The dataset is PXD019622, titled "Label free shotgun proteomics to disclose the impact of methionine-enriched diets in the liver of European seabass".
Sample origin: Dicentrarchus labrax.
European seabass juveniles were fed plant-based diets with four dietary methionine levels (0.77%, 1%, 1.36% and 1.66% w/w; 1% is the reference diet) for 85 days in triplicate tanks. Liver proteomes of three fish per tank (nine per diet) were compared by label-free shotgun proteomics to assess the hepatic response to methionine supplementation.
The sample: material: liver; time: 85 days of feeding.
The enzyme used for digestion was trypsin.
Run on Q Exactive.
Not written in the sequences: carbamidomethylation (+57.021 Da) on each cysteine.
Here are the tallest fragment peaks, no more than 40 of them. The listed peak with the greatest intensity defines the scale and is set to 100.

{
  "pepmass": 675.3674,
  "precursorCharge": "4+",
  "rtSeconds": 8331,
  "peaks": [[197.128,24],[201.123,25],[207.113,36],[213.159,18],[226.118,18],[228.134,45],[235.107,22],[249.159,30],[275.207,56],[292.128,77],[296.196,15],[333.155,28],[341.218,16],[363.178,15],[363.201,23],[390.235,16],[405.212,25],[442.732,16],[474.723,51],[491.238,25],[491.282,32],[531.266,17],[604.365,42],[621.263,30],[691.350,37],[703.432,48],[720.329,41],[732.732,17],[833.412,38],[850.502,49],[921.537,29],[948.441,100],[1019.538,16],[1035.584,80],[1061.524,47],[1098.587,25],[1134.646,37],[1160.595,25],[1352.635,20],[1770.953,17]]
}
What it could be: {"VGAYLPGAHEEVIDIVNAFVLTDKK": 0.90}
Chemical formula: C124H196N30O37
Share of listed intensity explained: 47%
Bonds covered: 10 of 24
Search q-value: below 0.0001
Protein: Major vault protein (mvp, A0A8C4DMN4)
Taxon: Dicentrarchus labrax
Order taken from the database: V1-A3, Y4-I15
Peak annotations: y2 275.21, y3 390.24, y4 491.28, y5 604.37, y6 703.43, y7 850.50, y8 921.54, y9 1035.58, y10 1134.65, b3 228.13, internal-PGA 226.12, internal-GAY 292.13, internal-NAF 333.16, internal-PGAH 363.18, internal-GAYL 405.21, internal-PGAHEE 621.26